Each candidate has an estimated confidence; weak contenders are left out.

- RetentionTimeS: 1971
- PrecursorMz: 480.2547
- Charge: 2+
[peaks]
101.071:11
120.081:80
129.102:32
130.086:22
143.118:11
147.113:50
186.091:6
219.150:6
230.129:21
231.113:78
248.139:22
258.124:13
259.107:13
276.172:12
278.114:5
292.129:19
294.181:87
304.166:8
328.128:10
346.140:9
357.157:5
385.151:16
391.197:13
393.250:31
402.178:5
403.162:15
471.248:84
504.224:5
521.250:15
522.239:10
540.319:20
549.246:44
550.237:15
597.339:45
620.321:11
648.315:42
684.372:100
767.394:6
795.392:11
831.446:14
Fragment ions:
101.07 a1
120.08 imm. F
129.10 y1-H2O
130.09 y1-NH3
147.11 y1
248.14 a2
258.12 b2-H2O
259.11 b2-NH3
276.17 y2-H2O
292.13 int. FSG
294.18 y2
304.17 int. GFV
346.14 b3-NH3
391.20 int. SGFV
393.25 y3
402.18 b4-H2O
403.16 b4-NH3
471.25 precursor-H2O^2
540.32 y4
549.25 b5-H2O
597.34 y5
648.32 b6-H2O
684.37 y6
831.45 y7
Peptide: QFSGFVFK (confidence 0.99)
PTMs: none; Molecular formula: C48H66N10O11; Backbone bonds with an ion: 7 of 7; Protein: Peptide chain release factor 3 (prfC, F0RA27); Protein positions: 292-299; Neutral mass: 958.495 Da; Residues the ladder does not order: none

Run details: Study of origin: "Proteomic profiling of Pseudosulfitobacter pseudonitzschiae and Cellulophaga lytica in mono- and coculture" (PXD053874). The study's record names Cellulophaga lytica and Pseudosulfitobacter pseudonitzschiae. Sample details: material: cells from agar colonies; medium: RMAR agar (1.2% agar). Enzymatic digestion was performed using trypsin. The peptide ions were fragmented by HCD; the mass spectrometer was Orbitrap Exploris 480.